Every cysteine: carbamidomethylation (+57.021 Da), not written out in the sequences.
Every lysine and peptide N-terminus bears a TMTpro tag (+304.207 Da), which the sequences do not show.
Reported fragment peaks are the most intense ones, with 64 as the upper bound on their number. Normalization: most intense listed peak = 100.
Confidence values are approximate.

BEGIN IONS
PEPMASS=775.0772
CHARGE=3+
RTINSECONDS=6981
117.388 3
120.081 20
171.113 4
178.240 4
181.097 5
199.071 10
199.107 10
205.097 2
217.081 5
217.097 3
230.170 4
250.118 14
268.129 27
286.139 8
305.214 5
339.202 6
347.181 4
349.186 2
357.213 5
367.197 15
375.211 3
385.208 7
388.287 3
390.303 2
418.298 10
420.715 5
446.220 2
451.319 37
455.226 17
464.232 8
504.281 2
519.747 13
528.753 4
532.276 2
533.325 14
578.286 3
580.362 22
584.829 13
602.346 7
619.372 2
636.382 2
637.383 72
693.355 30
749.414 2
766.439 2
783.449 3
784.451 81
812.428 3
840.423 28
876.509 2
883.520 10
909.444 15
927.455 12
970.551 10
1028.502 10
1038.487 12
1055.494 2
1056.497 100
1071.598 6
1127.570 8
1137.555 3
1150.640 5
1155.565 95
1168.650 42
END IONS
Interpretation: IDCFSEVPTSVFGEK
Conf.: 99%
Runners-up: -
PTMs: only the fixed ones
Formula: C92[13C]14H165N19[15N]4O32S
Calculated monoisotopic mass: 2322.2063 Da
Precursor error: +1.5 ppm
Intensity explained: 84%
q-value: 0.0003
From protein: Nucleolar protein 56 (NOP56, O00567)
Taxon: Homo sapiens
Annotated peaks: Imm-F (120.08), int. PT-CO (171.11), int. PT-H2O (181.10), int. SE-H2O (199.07), int. PT (199.11), int. FG (205.10), int. SE (217.08), int. PTS-H2O (268.13), int. PTS (286.14), intact tag (305.21), int. VPTS (385.21), a1 (390.30), b1 (418.30), y1 (451.32), int. PTSVF (532.28), b2 (533.33), y2 (580.36), y8++ (584.83), y3-H2O (619.37), y3 (637.38), b3 (693.36), y4-H2O (766.44), y4 (784.45), a4 (812.43), b4 (840.42), y5 (883.52), b5-H2O (909.44), b5 (927.46), y6 (970.55), a6 (1028.50), b6-H2O (1038.49), b6 (1056.50), y7 (1071.60), a7 (1127.57), b7-H2O (1137.56), y8-H2O (1150.64), b7 (1155.57), y8 (1168.65)

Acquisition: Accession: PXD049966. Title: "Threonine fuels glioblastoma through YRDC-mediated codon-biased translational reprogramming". Species sampled: Homo sapiens. Sample conditions: strain: GSC456; material: glioblastoma stem cells; health: glioblastoma; fraction: 04. Proteins were proteolysed with trypsin. Spectra were acquired by HCD fragmentation; the instrument was Orbitrap Fusion Lumos.